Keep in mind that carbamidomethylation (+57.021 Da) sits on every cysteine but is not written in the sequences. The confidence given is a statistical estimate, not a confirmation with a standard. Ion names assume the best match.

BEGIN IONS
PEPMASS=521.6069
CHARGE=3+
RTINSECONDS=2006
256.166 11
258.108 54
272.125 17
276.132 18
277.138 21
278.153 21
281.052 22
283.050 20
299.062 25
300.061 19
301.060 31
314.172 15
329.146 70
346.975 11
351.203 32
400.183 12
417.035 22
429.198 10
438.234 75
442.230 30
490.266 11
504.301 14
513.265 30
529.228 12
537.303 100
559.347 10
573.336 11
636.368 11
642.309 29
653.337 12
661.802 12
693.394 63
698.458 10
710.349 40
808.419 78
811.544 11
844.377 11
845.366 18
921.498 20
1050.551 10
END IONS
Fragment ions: 351.203 = y3 +FGK | 438.234 = y4 +S | 537.303 = y5 +V | 636.368 = y6 +V | 693.394 = y7 +G | 808.419 = y8 +D | 921.498 = y9 +I | 1050.551 = y10 +E | 258.108 = b3 +DAA | 329.146 = b4 +A | 442.230 = b5 +I | 513.265 = b6 +A | 642.309 = b7 +E | 256.166 = internal AAI | 272.125 = internal DGV | 314.172 = internal IAE | 429.198 = internal AEID
Sequence: DAAAIAEIDGVVSFGK
Probability: 0.99
Modified residues: none; Explained intensity: 62%; Backbone bonds with an ion: 11 of 15; From protein: DNA-directed RNA polymerase subunit beta' (rpoC, Q1D7U2); Position in protein: 1138-1153; Neutral mass: 1561.799 Da

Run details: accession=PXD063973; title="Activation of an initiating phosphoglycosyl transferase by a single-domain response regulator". organism=Myxococcus xanthus DK 1622. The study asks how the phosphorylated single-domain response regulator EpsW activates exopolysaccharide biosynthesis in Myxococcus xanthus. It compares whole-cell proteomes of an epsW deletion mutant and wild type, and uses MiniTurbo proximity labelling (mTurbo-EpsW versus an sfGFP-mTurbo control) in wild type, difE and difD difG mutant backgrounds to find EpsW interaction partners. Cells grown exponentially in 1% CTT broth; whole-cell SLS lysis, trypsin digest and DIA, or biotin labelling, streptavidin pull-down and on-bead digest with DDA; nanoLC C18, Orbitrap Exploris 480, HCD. Protease for the digest: trypsin. Acquisition: HCD on Orbitrap Exploris 480.